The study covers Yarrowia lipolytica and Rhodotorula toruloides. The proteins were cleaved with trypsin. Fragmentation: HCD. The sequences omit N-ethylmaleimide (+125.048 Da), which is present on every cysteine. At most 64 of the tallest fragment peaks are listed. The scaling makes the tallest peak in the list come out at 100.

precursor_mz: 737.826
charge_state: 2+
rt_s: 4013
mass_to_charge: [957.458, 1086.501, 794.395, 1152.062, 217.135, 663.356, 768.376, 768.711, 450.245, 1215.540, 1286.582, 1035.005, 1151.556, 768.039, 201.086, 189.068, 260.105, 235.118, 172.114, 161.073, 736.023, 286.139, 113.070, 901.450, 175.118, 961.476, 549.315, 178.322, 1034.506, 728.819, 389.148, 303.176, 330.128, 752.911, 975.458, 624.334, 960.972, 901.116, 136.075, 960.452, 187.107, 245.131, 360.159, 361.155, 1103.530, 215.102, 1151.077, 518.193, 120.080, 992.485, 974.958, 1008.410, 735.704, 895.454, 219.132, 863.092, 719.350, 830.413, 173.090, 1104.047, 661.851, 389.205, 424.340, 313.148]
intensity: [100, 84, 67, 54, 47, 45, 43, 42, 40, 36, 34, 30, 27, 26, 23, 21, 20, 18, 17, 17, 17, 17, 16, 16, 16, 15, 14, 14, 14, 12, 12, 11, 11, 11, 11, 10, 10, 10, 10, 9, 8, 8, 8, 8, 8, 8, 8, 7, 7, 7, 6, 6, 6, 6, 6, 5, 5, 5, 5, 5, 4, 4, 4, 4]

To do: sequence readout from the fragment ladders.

The 2+ precursor ion, m/z 737.826, has neutral mass 1473.637 Da.

y ladder from the C-terminus, baseline water + proton = 19.018:
y1 175.118: +156.100 = R
y2 303.176: +128.058 = Q
y3 450.245: +147.069 = F
y4 549.315: +99.070 = V
y5 663.356: +114.041 = N
y6 794.395: +131.039 = M
y7 957.458: +163.063 = Y
y8 1086.501: +129.043 = E
y9 1215.540: +129.039 = E
y10 1286.582: +71.042 = A
MH+ exceeds the last y ion by 188.06, corresponding to maybe G + M, or S + T; order not shown

Take a proton (1.007) as the start and read the b series from the N-terminus:
b2 189.068: +188.061 = maybe G + M, or S + T; order not shown
b3 260.105: +71.037 = A
b4 389.148: +129.043 = E
b5 518.193: +129.045 = E

So far the sequence reads [gap 188.061]AEEYMNVFQR, with masses in place of the unread parts.

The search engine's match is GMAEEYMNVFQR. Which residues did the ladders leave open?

- GM: calculated 188.062, observed 188.061
Calculated mass 1473.638 Da; observed 1473.637 Da.

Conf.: 99%
Annotated peaks:
120.080: imm F
136.075: imm Y
161.073: a2
173.090: int. AE-CO
175.118: y1
189.068: b2
201.086: int. AE
260.105: b3
303.176: y2
330.128: int. AEE
361.155: a4
389.148: b4
450.245: y3
518.193: b5
549.315: y4
663.356: y5
728.819: precursor-H2O++
794.395: y6
957.458: y7
1086.501: y8
1215.540: y9
1286.582: y10